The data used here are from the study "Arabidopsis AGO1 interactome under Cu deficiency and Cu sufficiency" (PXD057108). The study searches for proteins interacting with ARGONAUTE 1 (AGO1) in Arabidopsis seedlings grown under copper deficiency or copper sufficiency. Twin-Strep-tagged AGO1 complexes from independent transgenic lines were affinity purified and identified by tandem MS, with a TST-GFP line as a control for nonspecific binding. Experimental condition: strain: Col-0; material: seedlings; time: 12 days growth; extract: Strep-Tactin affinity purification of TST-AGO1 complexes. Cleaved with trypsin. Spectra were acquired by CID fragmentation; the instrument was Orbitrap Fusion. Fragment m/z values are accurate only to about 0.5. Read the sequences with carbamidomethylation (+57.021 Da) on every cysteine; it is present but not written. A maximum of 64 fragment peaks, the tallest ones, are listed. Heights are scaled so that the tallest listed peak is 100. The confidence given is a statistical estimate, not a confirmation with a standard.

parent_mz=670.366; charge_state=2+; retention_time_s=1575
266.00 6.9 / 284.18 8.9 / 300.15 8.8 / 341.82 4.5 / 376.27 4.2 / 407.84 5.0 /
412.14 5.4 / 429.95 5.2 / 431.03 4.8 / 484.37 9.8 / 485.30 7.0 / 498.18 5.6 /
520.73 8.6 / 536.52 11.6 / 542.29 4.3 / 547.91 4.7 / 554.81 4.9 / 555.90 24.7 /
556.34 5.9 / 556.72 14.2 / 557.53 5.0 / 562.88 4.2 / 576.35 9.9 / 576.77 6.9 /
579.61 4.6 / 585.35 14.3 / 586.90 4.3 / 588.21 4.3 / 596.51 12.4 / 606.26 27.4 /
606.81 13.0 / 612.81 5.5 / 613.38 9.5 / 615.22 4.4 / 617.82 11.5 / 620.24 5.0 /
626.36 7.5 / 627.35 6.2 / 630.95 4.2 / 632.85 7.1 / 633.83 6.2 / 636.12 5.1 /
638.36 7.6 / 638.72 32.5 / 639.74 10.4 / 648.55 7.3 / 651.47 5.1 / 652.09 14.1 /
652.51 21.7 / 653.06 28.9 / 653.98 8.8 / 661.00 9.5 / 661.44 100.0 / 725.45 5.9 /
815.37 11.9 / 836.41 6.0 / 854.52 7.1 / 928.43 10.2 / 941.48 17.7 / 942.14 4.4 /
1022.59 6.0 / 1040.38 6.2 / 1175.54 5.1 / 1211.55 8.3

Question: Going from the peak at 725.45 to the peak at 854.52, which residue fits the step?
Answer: The separation is 129.07, consistent with glutamate (E) at residue mass 129.04.

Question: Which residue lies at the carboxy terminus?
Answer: Lysine (K)

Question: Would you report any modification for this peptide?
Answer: No, none.

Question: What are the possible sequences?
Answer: AVEVSEEAIKHK
ID confidence: almost certain

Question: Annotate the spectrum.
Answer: 284.18 is y2; 300.15 is b3; 412.14 is y3; 520.73 is y9++; 576.35 is y10-H2O++; 585.35 is y10++; 596.51 is y5; 615.22 is b6; 661.44 is precursor-H2O++; 725.45 is y6; 815.37 is b8; 836.41 is y7-H2O; 854.52 is y7; 928.43 is b9; 941.48 is y8; 1022.59 is y9-H2O; 1175.54 is b11-H2O

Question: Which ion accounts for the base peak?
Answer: m/z 661.44 represents precursor-H2O++, namely the whole peptide after loss of water.

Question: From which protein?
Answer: Pentatricopeptide repeat-containing protein At3g13150 (At3g13150, Q9LK58), residues 352 to 363 (shared; other genes: 2).

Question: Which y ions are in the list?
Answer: y2, y3, y5, y6, y7, y8, y9 and y10.

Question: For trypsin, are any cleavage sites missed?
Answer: Total missed: 1 (after K10).